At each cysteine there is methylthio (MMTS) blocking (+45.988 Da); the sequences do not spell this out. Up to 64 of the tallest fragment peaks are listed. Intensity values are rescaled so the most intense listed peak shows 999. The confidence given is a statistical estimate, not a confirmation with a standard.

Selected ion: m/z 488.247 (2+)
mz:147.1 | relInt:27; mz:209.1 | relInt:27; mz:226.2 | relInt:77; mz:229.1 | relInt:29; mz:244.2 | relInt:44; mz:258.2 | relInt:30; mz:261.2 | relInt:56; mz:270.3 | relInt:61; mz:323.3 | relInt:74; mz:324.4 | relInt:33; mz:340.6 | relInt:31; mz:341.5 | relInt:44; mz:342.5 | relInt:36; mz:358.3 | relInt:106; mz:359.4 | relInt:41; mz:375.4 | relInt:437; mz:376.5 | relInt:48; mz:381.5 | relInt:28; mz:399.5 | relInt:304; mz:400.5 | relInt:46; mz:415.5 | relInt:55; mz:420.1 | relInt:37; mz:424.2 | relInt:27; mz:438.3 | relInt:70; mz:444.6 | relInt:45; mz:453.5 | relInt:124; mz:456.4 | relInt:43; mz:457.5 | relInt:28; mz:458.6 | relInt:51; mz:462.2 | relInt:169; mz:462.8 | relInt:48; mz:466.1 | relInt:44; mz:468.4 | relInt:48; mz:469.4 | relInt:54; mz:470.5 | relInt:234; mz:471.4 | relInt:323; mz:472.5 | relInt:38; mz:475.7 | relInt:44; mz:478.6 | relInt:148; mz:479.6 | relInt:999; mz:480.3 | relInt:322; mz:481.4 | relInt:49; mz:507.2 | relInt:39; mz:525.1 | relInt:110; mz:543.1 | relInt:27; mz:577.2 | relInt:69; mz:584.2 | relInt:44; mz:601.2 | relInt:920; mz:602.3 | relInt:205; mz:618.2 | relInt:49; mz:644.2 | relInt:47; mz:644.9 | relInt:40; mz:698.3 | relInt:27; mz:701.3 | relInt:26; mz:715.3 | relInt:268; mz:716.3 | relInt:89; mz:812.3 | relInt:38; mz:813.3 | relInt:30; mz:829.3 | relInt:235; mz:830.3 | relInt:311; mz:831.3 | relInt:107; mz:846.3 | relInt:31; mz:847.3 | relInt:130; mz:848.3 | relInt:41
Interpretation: RLESDNNK 98%
Mods: none; Calculated monoisotopic mass: 974.4781 Da; Explained intensity: 54%; Organism: Bemisia tabaci; Observed mass: 974.479 Da; Residues whose order the peaks leave open: R1-L2, S4-D5
What each peak is: 147.1 is y1; 261.2 is y2; 270.3 is b2; 358.3 is b6^2 or y3-17; 375.4 is y3; 376.5 is y3 13C; 399.5 is b3; 400.5 is b3 13C; 468.4 is b4-18; 479.6 is parent-18^2; 577.2 is y5; 584.2 is b5-17; 601.2 is b5; 602.3 is b5 13C; 698.3 is b6-17; 715.3 is b6; 716.3 is b6 13C; 812.3 is b7-17; 829.3 is b7

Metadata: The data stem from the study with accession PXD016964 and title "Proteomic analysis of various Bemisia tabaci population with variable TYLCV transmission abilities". The biological material was derived from Bemisia tabaci. Experimental condition: material: whole adult insects; medium: cotton seedlings. The enzyme used for digestion was trypsin. MS used: LTQ Orbitrap Velos. The fragment scans are low resolution (about ±0.5 m/z).